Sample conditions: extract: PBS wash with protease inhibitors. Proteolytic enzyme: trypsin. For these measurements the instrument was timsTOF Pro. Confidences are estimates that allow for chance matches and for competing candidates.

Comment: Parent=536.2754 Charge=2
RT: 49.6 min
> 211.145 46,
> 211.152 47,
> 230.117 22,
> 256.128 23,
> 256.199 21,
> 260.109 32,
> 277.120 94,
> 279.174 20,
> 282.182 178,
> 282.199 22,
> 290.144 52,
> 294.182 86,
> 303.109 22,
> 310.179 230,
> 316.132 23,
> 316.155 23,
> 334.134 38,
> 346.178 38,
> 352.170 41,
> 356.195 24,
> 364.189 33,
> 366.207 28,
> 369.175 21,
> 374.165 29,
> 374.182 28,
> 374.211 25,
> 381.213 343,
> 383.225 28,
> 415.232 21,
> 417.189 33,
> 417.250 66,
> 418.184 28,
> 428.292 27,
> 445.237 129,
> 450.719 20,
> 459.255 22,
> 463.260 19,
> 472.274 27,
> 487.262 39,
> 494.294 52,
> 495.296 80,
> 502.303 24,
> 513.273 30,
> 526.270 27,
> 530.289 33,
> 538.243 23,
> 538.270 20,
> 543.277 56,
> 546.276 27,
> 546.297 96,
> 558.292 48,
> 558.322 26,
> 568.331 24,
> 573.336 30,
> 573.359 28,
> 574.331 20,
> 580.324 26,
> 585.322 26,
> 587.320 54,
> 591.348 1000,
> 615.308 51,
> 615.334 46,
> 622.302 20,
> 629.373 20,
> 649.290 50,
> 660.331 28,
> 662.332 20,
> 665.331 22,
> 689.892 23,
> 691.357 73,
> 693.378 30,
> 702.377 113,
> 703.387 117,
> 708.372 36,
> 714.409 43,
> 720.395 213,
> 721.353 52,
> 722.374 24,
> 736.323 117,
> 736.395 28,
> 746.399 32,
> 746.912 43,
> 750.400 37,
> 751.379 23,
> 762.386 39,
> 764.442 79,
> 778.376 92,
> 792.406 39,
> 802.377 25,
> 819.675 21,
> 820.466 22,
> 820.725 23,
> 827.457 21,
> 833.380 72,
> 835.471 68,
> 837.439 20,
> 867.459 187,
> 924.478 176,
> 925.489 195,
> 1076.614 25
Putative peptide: FGFEPLAYK
Est. probability: 0.99
Other contenders: none
Elemental formula: C54H74N10O13
Theoretical neutral mass: 1070.5437 Da
Precursor error: -6.9 ppm
Matched intensity: 49%
Cleavages seen: 7 of 8
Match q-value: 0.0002
Precursor neutral mass: 1070.536 Da
Residues whose order the peaks leave open: Y8-K9
Fragment assignments:
211.145 → int. PL
277.120 → int. FE
282.182 → int. PLA
310.179 → y2
352.170 → b3
364.189 → y3-NH3
381.213 → y3
494.294 → y4
574.331 → y5-NH3
591.348 → y5
691.357 → b6
702.377 → y6-H2O
720.395 → y6
762.386 → b7
867.459 → y7
924.478 → y8
925.489 → y8 13C